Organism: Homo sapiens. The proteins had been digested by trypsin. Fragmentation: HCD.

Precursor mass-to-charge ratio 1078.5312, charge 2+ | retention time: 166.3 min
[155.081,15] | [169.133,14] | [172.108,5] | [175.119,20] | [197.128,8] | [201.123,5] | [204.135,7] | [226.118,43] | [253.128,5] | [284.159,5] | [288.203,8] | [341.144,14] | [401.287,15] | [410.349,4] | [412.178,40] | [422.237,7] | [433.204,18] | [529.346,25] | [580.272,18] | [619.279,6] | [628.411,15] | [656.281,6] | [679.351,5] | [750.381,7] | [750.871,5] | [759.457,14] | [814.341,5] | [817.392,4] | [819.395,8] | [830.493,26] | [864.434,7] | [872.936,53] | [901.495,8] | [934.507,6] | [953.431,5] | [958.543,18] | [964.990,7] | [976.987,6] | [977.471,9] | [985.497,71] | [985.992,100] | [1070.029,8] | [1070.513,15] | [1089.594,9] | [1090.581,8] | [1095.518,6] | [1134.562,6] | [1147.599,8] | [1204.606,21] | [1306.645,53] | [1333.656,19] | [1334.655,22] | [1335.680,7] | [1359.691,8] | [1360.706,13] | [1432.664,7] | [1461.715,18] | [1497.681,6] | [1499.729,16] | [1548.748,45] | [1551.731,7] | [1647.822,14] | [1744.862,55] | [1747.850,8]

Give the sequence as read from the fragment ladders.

In neutral form, the 2+ precursor at m/z 1078.5312 has a mass of 2155.048 Da.

With water plus a proton (19.018) as the starting point, the y ladder from the C-terminus reads:
y1 175.119: +156.101 = R
y2 288.203: +113.084 = L/I
y3 401.287: +113.084 = L/I
y4 529.346: +128.059 = Q
y5 628.411: +99.065 = V
y6 759.457: +131.046 = M
y7 830.493: +71.036 = A
y8 958.543: +128.050 = Q
y9 1089.594: +131.051 = M
y10 1204.606: +115.012 = D
y11 1333.656: +129.050 = E
y12 1461.715: +128.059 = Q
y13 1548.748: +87.033 = S
y14 1647.822: +99.074 = V
y15 1744.862: +97.040 = P
Last y ion to MH+: 411.19 = a stretch of undetermined residues

Take a proton (1.007) as the start and read the b series from the N-terminus:
b 341.144: +340.137 = a stretch of undetermined residues
b 412.178: +71.034 = A

Partial sequence: [340.137]APVSQEDMQAMVQLLR. L stands for leucine or isoleucine, which have the same mass.

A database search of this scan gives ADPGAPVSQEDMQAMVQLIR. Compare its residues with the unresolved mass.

The gap of 340.137 is ADPG, calculated 340.138.
Peptide mass: 2155.040 Da (calculated).

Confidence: 99%
Assigned peaks: 175.119 [y1], 288.203 [y2], 401.287 [y3], 529.346 [y4], 628.411 [y5], 759.457 [y6], 830.493 [y7], 958.543 [y8], 1089.594 [y9], 1204.606 [y10], 1333.656 [y11], 1461.715 [y12], 1548.748 [y13], 1647.822 [y14], 1744.862 [y15], 872.936 [y15 2+], 985.497 [y18 2+], 341.144 [b4], 412.178 [b5], 864.434 [y15-NH3 2+], 976.987 [y18-NH3 2+], 1070.029 [parent-NH3 2+], 155.081 [PG internal], 169.133 [PV-CO internal], 197.128 [PV internal], 226.118 [PGA internal], 284.159 [PVS internal], 422.237 [PGAPV internal], 985.992 [y18 2+ M+1], 1334.655 [y11 M+1]